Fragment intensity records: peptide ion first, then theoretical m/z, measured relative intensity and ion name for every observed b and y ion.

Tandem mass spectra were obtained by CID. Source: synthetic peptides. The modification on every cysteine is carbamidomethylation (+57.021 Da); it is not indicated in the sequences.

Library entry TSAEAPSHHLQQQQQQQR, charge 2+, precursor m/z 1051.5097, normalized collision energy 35
picco 431.2361: 90 "y3+"
picco 460.2038: 40 "b5+"
picco 557.2566: 20 "b6+"
picco 559.2947: 110 "y4+"
picco 644.2886: 30 "b7+"
picco 661.3396: 20 "y10++"
picco 687.3533: 160 "y5+"
picco 729.8691: 120 "y11++"
picco 772.3660: 40 "b14++"
picco 773.3851: 60 "y12++"
picco 781.3475: 250 "b8+"
picco 815.4119: 260 "y6+"
picco 821.9115: 1000 "y13++"
picco 857.4301: 860 "y14++"
picco 900.4246: 90 "b16++"
picco 918.4064: 280 "b9+"
picco 943.4704: 360 "y7+"
picco 957.4699: 50 "y16++"
picco 1031.4905: 190 "b10+"
picco 1071.5291: 450 "y8+"
picco 1159.5491: 190 "b11+"
picco 1184.6130: 660 "y9+"
picco 1287.6077: 100 "b12+"
picco 1321.6720: 810 "y10+"
picco 1415.6663: 120 "b13+"
picco 1458.7308: 110 "y11+"
picco 1543.7249: 100 "b14+"
picco 1545.7629: 100 "y12+"
picco 1642.8157: 190 "y13+"
picco 1671.7833: 60 "b15+"
picco 1799.8419: 40 "b16+"
picco 1927.9005: 90 "b17+"

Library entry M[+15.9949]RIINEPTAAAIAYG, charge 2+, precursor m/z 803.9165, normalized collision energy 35
picco 239.1026: 20 "y2+"
picco 310.1397: 30 "y3+"
picco 423.2238: 30 "y4+"
picco 435.7287: 10 "b7++"
picco 494.2609: 30 "y5+"
picco 521.7711: 20 "b9++"
picco 530.3119: 40 "b4+"
picco 557.2897: 90 "b10++"
picco 565.2980: 30 "y6+"
picco 592.8082: 230 "b11++"
picco 636.3351: 60 "y7+"
picco 644.3549: 70 "b5+"
picco 649.3503: 520 "b12++"
picco 684.8688: 1000 "b13++"
picco 730.3988: 60 "y14++"
picco 737.3828: 40 "y8+"
picco 766.4005: 990 "b14++"
picco 773.3975: 180 "b6+"
picco 834.4356: 60 "y9+"
picco 963.4782: 30 "y10+"
picco 971.4979: 40 "b8+"
picco 1042.5350: 70 "b9+"
picco 1077.5211: 30 "y11+"
picco 1113.5721: 80 "b10+"
picco 1184.6093: 100 "b11+"
picco 1297.6932: 90 "b12+"
picco 1368.7303: 30 "b13+"

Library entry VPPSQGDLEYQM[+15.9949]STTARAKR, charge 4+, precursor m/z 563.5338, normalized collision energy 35
picco 197.1284: 30 "b2+"
picco 351.7221: 10 "y6++"
picco 389.2084: 40 "y10+++"
picco 402.2459: 20 "y7++"
picco 443.5628: 250 "y11+++"
picco 445.7620: 80 "y8++"
picco 486.5770: 20 "y12+++"
picco 509.2718: 30 "b5+"
picco 519.2797: 200 "y9++"
picco 524.2717: 10 "y13+++"
picco 530.3521: 10 "y4+"
picco 583.3090: 240 "y10++"
picco 624.3074: 20 "y16+++"
picco 653.3181: 20 "y17+++"
picco 664.8406: 410 "y11++"
picco 681.3203: 110 "b7+"
picco 685.6690: 1000 "y18+++"
picco 702.4370: 10 "y6+"
picco 718.0199: 70 "y19+++"
picco 729.3619: 100 "y12++"
picco 785.9039: 20 "y13++"
picco 794.4043: 60 "b8+"
picco 923.4469: 130 "b9+"

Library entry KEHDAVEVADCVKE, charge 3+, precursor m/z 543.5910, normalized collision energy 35
picco 255.6190: 10 "b4++"
picco 258.1448: 140 "b2+"
picco 268.1309: 90 "y4++"
picco 276.1554: 240 "y2+"
picco 291.1375: 50 "b5++"
picco 325.6443: 30 "y5++"
picco 340.6718: 190 "b6++"
picco 361.1629: 100 "y6++"
picco 375.2238: 160 "y3+"
picco 395.2037: 40 "b3+"
picco 405.1931: 630 "b7++"
picco 410.6971: 140 "y7++"
picco 454.7273: 840 "b8++"
picco 475.2184: 60 "y8++"
picco 490.2458: 740 "b9++"
picco 510.2307: 50 "b4+"
picco 535.2545: 240 "y4+"
picco 547.7593: 20 "b10++"
picco 581.2678: 80 "b5+"
picco 617.7846: 40 "y11++"
picco 627.7746: 150 "b11++"
picco 650.2814: 570 "y5+"
picco 677.3088: 730 "b12++"
picco 680.3362: 250 "b6+"
picco 686.3141: 50 "y12++"
picco 721.3185: 730 "y6+"
picco 741.3563: 1000 "b13++"
picco 750.8354: 140 "y13++"
picco 809.3788: 250 "b7+"
picco 820.3869: 290 "y7+"
picco 908.4472: 90 "b8+"
picco 949.4295: 130 "y8+"
picco 979.4843: 10 "b9+"